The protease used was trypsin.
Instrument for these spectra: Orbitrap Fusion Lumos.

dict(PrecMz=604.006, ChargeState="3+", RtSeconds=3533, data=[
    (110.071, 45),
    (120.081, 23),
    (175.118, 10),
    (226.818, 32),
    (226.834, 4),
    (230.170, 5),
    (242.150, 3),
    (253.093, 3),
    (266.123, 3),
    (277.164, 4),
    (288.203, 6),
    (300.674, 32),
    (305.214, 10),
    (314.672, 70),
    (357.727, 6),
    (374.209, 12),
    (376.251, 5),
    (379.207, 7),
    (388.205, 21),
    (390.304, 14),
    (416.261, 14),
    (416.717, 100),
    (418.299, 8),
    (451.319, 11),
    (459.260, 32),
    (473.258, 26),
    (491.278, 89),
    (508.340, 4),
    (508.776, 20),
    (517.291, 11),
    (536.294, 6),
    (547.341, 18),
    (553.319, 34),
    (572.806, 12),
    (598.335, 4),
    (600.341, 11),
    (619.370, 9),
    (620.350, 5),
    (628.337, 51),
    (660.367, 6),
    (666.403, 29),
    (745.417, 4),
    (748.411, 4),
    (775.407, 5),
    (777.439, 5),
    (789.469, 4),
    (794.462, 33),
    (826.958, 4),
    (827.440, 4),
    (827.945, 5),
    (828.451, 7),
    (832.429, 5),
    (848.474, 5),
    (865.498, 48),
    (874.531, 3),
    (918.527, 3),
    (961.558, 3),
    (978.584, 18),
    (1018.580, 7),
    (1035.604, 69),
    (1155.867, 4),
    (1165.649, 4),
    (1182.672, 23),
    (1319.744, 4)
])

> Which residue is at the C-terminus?
Arginine, R.

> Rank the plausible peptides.
[TMTpro]-ADHFGLAQLHQLR 0.99

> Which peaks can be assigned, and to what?
y1+ = 175.118; y2+ = 288.203; y3+ = 416.261; y4+ = 553.319; y4++ = 277.164; y5+ = 666.403; y6+ = 794.462; y7+ = 865.498; y8+ = 978.584; y9+ = 1035.604; y10+ = 1182.672; y11++ = 660.367; b1+ = 376.251; b2+ = 491.278; b3+ = 628.337; b3++ = 314.672; b4+ = 775.407; b4++ = 388.205; b5+ = 832.429; b5++ = 416.717; b6++ = 473.258; b7++ = 508.776; b8++ = 572.806; y4-NH3+ = 536.294; y6-NH3+ = 777.439; y7-NH3+ = 848.474; y8-NH3+ = 961.558; y9-NH3+ = 1018.580; y10-NH3+ = 1165.649; a3+ = 600.341; prec-NH3+++ = 598.335; internal-QL = 242.150; internal-DH = 253.093; internal-HQ = 266.123; internal-QLH = 379.207; immonium H = 110.071; immonium F = 120.081; intact tag = 305.214